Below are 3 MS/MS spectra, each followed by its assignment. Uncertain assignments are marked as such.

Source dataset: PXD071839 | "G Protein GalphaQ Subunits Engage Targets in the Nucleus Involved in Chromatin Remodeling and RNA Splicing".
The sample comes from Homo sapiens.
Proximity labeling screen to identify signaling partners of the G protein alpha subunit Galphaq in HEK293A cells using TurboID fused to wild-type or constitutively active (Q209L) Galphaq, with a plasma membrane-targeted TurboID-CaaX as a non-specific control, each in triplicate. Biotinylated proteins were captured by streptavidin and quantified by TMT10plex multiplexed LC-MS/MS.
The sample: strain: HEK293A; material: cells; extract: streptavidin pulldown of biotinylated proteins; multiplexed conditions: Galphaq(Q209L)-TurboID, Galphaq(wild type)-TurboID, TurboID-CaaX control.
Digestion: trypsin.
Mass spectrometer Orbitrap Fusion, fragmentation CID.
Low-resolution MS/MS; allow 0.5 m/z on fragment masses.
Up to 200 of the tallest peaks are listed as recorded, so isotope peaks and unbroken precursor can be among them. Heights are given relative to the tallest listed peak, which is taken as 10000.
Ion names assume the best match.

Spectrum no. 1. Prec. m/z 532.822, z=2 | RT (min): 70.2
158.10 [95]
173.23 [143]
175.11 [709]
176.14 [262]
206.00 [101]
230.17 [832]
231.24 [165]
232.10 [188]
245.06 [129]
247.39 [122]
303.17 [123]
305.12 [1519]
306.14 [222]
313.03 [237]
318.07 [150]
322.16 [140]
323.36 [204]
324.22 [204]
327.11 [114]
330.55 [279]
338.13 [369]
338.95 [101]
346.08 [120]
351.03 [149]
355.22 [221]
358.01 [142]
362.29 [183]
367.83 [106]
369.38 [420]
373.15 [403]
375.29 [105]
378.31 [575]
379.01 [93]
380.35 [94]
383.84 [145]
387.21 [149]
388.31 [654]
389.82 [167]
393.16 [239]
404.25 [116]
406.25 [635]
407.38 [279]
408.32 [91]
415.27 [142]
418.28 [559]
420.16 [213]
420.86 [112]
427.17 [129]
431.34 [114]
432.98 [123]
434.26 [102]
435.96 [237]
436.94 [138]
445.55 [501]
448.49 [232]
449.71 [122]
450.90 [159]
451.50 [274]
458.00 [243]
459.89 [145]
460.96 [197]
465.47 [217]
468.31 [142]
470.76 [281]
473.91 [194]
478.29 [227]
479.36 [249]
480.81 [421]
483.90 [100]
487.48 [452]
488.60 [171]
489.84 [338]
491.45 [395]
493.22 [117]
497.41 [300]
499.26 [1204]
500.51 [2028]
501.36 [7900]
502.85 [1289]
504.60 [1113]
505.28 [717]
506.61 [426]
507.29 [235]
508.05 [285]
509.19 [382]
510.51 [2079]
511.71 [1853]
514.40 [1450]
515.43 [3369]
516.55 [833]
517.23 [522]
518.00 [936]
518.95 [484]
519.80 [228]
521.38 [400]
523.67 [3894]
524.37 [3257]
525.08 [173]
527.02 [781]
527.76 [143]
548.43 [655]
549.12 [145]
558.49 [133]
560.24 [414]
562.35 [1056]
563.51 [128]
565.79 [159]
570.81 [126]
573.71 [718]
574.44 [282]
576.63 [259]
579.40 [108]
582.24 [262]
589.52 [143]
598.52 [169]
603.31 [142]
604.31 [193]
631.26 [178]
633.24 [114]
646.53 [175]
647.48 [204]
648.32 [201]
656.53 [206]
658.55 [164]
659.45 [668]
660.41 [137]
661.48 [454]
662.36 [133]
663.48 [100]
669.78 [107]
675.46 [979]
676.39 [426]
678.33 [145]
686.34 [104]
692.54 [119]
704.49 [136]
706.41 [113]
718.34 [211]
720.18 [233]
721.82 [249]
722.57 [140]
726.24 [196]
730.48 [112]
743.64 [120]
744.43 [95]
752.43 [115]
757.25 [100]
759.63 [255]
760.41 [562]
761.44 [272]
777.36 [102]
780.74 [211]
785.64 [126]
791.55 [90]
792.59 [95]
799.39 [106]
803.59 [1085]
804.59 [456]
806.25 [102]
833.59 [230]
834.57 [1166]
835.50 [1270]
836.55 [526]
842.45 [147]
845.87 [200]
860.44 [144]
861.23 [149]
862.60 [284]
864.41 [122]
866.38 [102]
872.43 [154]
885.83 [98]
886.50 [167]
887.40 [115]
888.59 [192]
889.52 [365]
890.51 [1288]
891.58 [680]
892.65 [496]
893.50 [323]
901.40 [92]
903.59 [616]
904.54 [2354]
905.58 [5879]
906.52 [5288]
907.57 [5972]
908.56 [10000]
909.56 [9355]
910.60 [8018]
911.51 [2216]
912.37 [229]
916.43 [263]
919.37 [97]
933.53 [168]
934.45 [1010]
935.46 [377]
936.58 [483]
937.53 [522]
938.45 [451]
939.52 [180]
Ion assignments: no ion series assigned
Peptide call: unassigned

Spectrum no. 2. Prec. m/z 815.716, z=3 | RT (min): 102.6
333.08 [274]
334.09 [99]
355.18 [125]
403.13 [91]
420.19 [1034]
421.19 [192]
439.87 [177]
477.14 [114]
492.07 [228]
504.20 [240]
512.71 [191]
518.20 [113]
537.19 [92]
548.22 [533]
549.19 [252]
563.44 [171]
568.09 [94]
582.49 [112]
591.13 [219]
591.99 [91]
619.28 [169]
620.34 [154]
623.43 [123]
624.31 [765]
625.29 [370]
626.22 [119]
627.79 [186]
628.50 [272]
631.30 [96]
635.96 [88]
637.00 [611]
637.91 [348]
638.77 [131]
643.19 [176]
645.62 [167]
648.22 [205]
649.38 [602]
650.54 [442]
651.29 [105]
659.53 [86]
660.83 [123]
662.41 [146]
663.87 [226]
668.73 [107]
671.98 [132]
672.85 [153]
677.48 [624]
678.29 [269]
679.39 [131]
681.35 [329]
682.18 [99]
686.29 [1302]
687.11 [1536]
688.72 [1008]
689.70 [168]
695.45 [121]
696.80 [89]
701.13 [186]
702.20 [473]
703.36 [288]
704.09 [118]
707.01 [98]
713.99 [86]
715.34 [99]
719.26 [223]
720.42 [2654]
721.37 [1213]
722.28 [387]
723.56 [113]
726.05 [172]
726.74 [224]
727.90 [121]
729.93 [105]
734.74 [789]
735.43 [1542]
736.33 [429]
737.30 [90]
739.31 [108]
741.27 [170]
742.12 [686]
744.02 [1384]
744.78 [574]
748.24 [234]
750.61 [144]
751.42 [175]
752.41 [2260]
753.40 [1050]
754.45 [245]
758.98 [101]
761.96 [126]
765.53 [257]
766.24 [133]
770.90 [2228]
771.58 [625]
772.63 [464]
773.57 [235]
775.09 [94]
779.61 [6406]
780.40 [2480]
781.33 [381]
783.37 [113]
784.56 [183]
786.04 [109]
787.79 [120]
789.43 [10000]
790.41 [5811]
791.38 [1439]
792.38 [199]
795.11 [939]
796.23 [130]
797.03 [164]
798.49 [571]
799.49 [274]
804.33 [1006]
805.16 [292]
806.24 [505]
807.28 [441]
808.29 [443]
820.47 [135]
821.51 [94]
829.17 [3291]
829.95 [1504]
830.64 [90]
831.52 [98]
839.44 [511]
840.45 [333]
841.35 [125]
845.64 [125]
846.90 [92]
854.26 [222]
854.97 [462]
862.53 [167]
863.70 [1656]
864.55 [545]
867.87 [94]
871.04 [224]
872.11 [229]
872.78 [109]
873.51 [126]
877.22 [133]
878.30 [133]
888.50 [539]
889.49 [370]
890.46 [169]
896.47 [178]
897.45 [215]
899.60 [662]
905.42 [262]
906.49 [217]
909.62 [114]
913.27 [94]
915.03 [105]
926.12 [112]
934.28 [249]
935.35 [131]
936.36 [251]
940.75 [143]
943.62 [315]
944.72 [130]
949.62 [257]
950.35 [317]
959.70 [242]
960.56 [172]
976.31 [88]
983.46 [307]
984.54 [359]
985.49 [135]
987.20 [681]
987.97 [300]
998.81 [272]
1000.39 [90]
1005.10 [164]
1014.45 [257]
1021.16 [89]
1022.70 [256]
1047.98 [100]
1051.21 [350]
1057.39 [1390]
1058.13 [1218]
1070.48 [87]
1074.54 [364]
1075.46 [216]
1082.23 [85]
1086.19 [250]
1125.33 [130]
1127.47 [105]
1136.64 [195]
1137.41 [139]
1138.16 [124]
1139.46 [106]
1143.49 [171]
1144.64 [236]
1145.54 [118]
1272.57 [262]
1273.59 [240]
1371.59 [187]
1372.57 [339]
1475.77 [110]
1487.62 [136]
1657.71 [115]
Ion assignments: no ion series assigned
Peptide call: not identified

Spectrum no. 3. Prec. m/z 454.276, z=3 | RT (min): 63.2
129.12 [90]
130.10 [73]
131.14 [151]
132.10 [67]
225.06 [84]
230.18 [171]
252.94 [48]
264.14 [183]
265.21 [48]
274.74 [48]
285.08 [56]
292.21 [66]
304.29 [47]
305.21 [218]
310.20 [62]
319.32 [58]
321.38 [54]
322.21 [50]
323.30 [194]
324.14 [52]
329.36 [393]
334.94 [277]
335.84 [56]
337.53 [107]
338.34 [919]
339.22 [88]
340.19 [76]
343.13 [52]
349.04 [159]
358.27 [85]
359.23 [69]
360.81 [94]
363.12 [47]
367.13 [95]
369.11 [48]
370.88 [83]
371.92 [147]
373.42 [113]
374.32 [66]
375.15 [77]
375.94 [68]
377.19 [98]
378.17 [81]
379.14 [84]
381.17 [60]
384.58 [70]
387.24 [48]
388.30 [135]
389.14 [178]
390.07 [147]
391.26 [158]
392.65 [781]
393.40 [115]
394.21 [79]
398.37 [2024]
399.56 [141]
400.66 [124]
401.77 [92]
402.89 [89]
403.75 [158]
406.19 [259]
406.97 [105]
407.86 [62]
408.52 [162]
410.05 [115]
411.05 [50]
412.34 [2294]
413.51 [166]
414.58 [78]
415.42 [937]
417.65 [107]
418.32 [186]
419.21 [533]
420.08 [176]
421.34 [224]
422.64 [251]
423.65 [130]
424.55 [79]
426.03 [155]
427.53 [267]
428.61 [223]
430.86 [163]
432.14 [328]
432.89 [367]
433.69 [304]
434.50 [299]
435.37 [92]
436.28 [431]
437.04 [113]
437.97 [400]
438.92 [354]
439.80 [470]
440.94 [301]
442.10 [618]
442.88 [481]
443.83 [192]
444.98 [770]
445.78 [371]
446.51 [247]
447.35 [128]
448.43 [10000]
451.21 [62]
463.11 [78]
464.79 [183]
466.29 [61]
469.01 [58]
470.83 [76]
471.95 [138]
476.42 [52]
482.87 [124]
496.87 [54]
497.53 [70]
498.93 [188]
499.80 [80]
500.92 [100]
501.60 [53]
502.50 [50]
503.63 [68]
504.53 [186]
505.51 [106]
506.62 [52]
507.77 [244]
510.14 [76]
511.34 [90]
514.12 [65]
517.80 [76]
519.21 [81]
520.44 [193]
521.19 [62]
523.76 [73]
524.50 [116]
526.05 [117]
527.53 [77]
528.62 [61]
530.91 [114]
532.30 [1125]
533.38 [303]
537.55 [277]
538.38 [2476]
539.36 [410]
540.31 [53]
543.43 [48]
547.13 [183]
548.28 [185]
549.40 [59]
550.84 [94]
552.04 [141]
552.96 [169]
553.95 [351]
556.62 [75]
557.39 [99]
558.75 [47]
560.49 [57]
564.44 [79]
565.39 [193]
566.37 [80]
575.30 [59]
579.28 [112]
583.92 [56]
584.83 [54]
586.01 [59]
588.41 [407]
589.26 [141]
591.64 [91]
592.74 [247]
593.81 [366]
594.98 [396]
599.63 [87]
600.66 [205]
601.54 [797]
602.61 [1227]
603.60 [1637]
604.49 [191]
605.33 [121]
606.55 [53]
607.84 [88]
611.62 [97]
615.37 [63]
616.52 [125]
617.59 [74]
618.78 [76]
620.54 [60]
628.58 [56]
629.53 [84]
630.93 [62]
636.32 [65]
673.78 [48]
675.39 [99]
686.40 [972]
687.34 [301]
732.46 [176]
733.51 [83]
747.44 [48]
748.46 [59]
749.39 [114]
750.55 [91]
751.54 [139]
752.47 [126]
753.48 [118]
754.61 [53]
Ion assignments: y_2 (538.38) | y_3²⁺ (338.34) | y_5²⁺ (415.42) | b_1 (419.21) | b_2 (532.30) | b_4 (686.40) | b_5²⁺ (412.34) | precursor-H2O³⁺ (448.43) | b_1 isotope (420.08) | b_2 isotope (533.38) | y_2 isotope (539.36) | b_4 isotope (687.34)
Peptide call: [+304.2071]-NLPGHSK[+304.2071] [55%]